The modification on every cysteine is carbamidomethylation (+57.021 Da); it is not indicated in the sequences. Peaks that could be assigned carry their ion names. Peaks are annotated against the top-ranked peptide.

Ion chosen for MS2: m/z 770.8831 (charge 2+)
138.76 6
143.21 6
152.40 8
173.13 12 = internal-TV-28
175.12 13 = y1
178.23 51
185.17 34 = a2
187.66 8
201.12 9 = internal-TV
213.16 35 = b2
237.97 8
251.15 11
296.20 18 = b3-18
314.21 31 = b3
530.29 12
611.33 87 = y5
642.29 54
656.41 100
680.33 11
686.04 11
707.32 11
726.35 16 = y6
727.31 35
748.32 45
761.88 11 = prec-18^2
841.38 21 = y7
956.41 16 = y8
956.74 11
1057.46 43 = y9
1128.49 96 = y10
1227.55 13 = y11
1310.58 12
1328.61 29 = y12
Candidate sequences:
#1 VLTVATDDN[Deamidated]HGLER (0.99)
Molecular formula: C64H105N19O25
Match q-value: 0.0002
Protein: procollagen-lysine 5-dioxygenase (LOC113495745, A0A7E5VQ53)
Protein positions: 54-67
Measured neutral mass: 1539.752 Da

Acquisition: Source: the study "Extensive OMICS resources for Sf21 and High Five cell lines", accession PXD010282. The study covers Spodoptera frugiperda and Trichoplusia ni. Experimental condition: strain: High Five; material: cells; extract: tryptic peptides, high pH reversed-phase prefractionated; method: MaxQuant Andromeda peak list, HCD FTMS. Protease for the digest: trypsin. These are deconvoluted peaks, so an ion of higher charge, the precursor included, can appear at its 1+ m/z.